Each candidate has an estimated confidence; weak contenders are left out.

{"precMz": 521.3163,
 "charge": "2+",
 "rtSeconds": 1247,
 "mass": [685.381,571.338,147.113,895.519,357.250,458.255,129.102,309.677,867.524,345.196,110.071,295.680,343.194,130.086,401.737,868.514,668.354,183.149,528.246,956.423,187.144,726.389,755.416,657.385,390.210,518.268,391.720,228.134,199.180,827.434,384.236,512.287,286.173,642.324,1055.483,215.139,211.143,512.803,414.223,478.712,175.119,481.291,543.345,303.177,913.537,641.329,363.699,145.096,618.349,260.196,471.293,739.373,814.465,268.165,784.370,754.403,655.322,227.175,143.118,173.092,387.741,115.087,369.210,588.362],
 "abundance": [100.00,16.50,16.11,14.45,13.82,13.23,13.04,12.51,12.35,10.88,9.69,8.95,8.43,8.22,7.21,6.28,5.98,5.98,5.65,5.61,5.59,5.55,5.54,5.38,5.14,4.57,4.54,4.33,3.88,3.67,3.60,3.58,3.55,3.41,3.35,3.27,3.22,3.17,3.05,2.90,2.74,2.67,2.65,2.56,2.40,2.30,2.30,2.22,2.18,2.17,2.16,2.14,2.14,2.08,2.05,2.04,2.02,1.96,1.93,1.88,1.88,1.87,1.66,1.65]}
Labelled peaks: 147.113 -> y1 +K | 260.196 -> y2 +L | 357.250 -> y3 +P | 471.293 -> y4 +N | 458.255 -> b4 | 571.338 -> b5 +L | 286.173 -> b5 2+ | 685.381 -> b6 +N | 343.194 -> b6 2+ | 391.720 -> b7 2+ +P | 895.519 -> b8 +L | 129.102 -> y1-H2O | 130.086 -> y1-NH3 | 668.354 -> b6-NH3 | 543.345 -> a5 | 657.385 -> a6 | 867.524 -> a8 | 512.803 -> p-NH3 2+ | 183.149 -> PL-CO internal | 211.143 -> PL internal | 228.134 -> LN internal
Peptide: RMAVLNPLK
Assignment confidence: 99%
Molecular formula: C46H84N14O11S
Error: +1.5 ppm
Intensity explained: 61%
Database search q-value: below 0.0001
From protein: Glutamine--tRNA ligase (glnS, B2UNE7)
Protein positions: 344-352
Taxon: Akkermansia muciniphila

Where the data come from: The sample was prepared from Akkermansia muciniphila ATCC BAA-835. Digestion enzyme: trypsin. Fragmentation by HCD; spectra measured on Orbitrap Exploris 480.